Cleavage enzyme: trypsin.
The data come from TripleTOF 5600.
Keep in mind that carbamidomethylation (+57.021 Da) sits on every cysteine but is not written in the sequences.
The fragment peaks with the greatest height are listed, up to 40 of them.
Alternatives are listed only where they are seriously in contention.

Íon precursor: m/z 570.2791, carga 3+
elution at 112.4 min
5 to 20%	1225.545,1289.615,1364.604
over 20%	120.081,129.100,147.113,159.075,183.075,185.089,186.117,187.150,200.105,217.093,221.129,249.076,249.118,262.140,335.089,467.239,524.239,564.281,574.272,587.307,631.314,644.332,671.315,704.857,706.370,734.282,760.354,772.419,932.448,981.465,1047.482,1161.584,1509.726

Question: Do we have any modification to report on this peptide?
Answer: No modifications to list.

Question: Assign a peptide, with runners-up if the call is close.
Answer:
  AQTFTIDCGKPVEDK	0.99

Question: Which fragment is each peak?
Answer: F immonium (120.081), y1 (147.113), b2-NH3 (183.075), b2 (200.105), y2 (262.140), y9++ (524.239), prec-H2O+++ (564.281), y5 (587.307), y11++ (631.314), b6-H2O (644.332), b7-NH3 (760.354), y7 (772.419), y8 (932.448), y9 (1047.482), y13 (1509.726)

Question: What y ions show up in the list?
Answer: y1, y2, y5, y7, y8, y9, y11 and y13.

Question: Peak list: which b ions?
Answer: b2.

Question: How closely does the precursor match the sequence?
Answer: Compared with the calculated m/z (570.2785), the error amounts to +1.0 ppm.